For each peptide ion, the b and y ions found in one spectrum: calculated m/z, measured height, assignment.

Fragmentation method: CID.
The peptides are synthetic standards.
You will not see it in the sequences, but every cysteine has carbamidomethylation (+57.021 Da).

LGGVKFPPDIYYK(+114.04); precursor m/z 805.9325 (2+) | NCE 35
[228.134, 0.02] (b3);
[261.156, 0.07] (y1);
[327.203, 0.01] (b4);
[424.219, 0.03] (y2);
[455.298, 0.14] (b5);
[456.253, 0.08] (b9^2);
[456.727, 0.04] (y6^2);
[578.787, 0.01] (y8^2);
[587.282, 0.02] (y3);
[594.327, 0.02] (b11^2);
[602.366, 0.06] (b6);
[642.835, 0.01] (y9^2);
[675.858, 0.02] (b12^2);
[692.369, 0.49] (y10^2);
[699.419, 0.19] (b7);
[700.366, 0.07] (y4);
[720.880, 0.02] (y11^2);
[749.390, 0.12] (y12^2);
[796.472, 0.30] (b8);
[815.393, 0.01] (y5);
[911.499, 0.43] (b9);
[912.446, 1.00] (y6);
[1009.499, 0.05] (y7);
[1024.583, 0.02] (b10);
[1156.567, 0.08] (y8);
[1187.646, 0.03] (b11);
[1350.709, 0.06] (b12);
[1383.731, 0.02] (y10)

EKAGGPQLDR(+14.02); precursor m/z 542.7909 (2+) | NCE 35
[189.135, 0.31] (y1);
[222.116, 0.11] (b5^2);
[258.145, 0.09] (b2);
[270.642, 0.01] (b6^2);
[304.162, 0.12] (y2);
[321.682, 0.05] (y5^2);
[329.182, 0.22] (b3);
[334.672, 0.08] (b7^2);
[350.193, 0.02] (y6^2);
[378.704, 0.04] (y7^2);
[386.203, 0.11] (b4);
[391.214, 0.02] (b8^2);
[414.222, 0.08] (y8^2);
[417.246, 0.11] (y3);
[443.225, 0.08] (b5);
[478.270, 0.59] (y9^2);
[642.357, 0.38] (y5);
[668.336, 0.06] (b7);
[699.378, 0.23] (y6);
[756.400, 0.51] (y7);
[781.420, 0.04] (b8);
[827.437, 1.00] (y8);
[896.447, 0.33] (b9)

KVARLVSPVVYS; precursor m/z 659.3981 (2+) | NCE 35
[269.113, 0.08] (y2);
[368.182, 0.02] (y3);
[426.277, 0.01] (b8^2);
[455.309, 0.01] (b4);
[467.250, 0.02] (y4);
[475.811, 0.19] (b9^2);
[525.345, 0.70] (b10^2);
[545.816, 0.03] (y10^2);
[564.303, 0.10] (y5);
[568.393, 0.02] (b5);
[606.877, 1.00] (b11^2);
[651.335, 0.11] (y6);
[667.461, 0.12] (b6);
[754.493, 0.08] (b7);
[950.615, 0.15] (b9);
[1049.683, 0.22] (b10);
[1090.625, 0.02] (y10);
[1189.694, 0.02] (y11)

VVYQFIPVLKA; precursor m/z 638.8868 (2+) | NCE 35
[199.144, 0.05] (b2);
[218.150, 0.11] (y2);
[331.234, 0.06] (y3);
[362.207, 0.04] (b3);
[430.302, 0.02] (y4);
[458.287, 0.05] (y8^2);
[490.266, 0.08] (b4);
[527.355, 0.67] (y5);
[539.818, 0.90] (y9^2);
[589.353, 0.11] (y10^2);
[594.363, 1.00] (b10^2);
[750.419, 0.67] (b6);
[787.508, 0.33] (y7);
[847.471, 0.03] (b7);
[915.566, 0.14] (y8);
[946.540, 0.11] (b8);
[1059.624, 0.51] (b9);
[1078.630, 0.28] (y9);
[1177.698, 0.01] (y10)

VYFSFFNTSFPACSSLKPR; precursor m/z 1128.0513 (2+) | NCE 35
[400.267, 0.03] (y3);
[513.351, 0.02] (y4);
[600.383, 0.02] (y5);
[644.308, 0.02] (b5);
[687.415, 0.06] (y6);
[732.867, 0.03] (y13^2);
[806.401, 0.03] (y14^2);
[847.445, 0.07] (y7);
[879.935, 0.08] (y15^2);
[905.419, 0.01] (b7);
[918.483, 0.05] (y8);
[923.451, 0.10] (y16^2);
[996.985, 0.18] (y17^2);
[1006.467, 0.06] (b8);
[1015.535, 1.00] (y9);
[1040.995, 0.02] (b18^2);
[1093.499, 0.01] (b9);
[1162.604, 0.26] (y10);
[1240.567, 0.04] (b10);
[1249.636, 0.21] (y11);
[1350.683, 0.20] (y12);
[1464.726, 0.20] (y13);
[1611.795, 0.13] (y14);
[1758.863, 0.03] (y15);
[1845.895, 0.01] (y16);
[1983.931, 0.02] (b17)

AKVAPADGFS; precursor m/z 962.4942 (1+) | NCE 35
[299.208, 0.01] (b3);
[370.245, 0.06] (b4);
[467.298, 0.03] (b5);
[496.204, 0.01] (y5);
[538.335, 0.02] (b6);
[593.257, 0.96] (y6);
[653.362, 0.58] (b7);
[664.294, 0.34] (y7);
[710.383, 0.06] (b8);
[763.362, 0.05] (y8);
[857.452, 1.00] (b9);
[891.457, 0.02] (y9)

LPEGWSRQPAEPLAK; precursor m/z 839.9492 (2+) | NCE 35
[331.234, 0.02] (y3);
[340.187, 0.01] (b3);
[428.287, 0.47] (y4);
[477.743, 0.01] (b8^2);
[557.329, 0.04] (y5);
[561.788, 0.02] (b10^2);
[583.287, 0.02] (b5);
[626.309, 0.07] (b11^2);
[628.366, 0.02] (y6);
[641.849, 0.02] (y11^2);
[670.320, 0.19] (b6);
[674.836, 0.14] (b12^2);
[725.419, 0.22] (y7);
[731.378, 0.09] (b13^2);
[734.881, 0.06] (y13^2);
[766.896, 0.12] (b14^2);
[783.407, 0.27] (y14^2);
[826.421, 0.10] (b7);
[954.479, 0.20] (b8);
[1009.579, 0.07] (y9);
[1051.532, 0.02] (b9);
[1096.611, 0.09] (y10);
[1122.569, 0.14] (b10);
[1251.612, 1.00] (b11);
[1282.690, 0.03] (y11);
[1339.712, 0.04] (y12);
[1461.749, 0.10] (b13);
[1468.754, 0.03] (y13);
[1532.786, 0.08] (b14)

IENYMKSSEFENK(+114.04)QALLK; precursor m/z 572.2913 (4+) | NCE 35
[243.134, 0.07] (b2);
[260.197, 0.03] (y2);
[357.177, 0.02] (b3);
[373.281, 0.03] (y3);
[407.761, 0.03] (y6^2);
[444.318, 0.06] (y4);
[445.242, 0.02] (y10^3);
[464.782, 0.04] (y7^2);
[520.240, 0.04] (b4);
[529.304, 0.02] (y8^2);
[541.745, 0.02] (b9^2);
[545.962, 0.02] (y13^3);
[589.642, 0.02] (y14^3);
[602.838, 0.04] (y9^2);
[638.628, 0.03] (b15^3);
[643.996, 0.06] (y15^3);
[651.281, 0.02] (b5);
[667.359, 0.02] (y10^2);
[676.323, 0.12] (b16^3);
[679.800, 0.02] (b11^2);
[682.010, 1.00] (y16^3);
[710.875, 0.02] (y11^2);
[714.018, 0.02] (b17^3);
[725.025, 0.69] (y17^3);
[736.822, 0.03] (b12^2);
[754.391, 0.03] (y12^2);
[779.376, 0.01] (b6);
[814.515, 0.01] (y6);
[818.439, 0.02] (y13^2);
[883.959, 0.02] (y14^2);
[928.557, 0.01] (y7);
[957.439, 0.04] (b15^2);
[965.491, 0.01] (y15^2);
[1013.981, 0.04] (b16^2)